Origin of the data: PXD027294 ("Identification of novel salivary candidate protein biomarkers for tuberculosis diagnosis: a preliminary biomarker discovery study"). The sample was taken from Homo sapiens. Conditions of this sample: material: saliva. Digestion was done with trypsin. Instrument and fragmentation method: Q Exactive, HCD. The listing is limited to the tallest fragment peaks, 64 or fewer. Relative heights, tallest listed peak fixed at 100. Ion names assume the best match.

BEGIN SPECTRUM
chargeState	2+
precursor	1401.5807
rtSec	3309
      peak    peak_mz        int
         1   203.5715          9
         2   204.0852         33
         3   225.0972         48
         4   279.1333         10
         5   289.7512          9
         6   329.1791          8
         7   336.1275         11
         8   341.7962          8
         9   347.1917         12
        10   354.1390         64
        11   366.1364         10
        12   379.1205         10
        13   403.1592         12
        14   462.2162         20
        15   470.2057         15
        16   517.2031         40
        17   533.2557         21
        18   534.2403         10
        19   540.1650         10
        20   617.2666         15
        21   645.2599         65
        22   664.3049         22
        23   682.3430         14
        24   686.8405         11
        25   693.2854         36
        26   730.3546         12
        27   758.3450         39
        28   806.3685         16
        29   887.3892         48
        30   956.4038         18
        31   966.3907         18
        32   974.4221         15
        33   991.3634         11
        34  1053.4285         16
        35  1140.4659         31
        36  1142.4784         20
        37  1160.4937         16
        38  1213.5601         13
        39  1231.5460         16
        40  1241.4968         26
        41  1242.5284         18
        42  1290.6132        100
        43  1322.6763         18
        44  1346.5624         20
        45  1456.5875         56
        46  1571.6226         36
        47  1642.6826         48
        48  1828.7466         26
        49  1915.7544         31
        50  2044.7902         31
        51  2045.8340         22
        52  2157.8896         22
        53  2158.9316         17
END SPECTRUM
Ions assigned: none made
Peptide: unknown
Observed mass: 2801.147 Da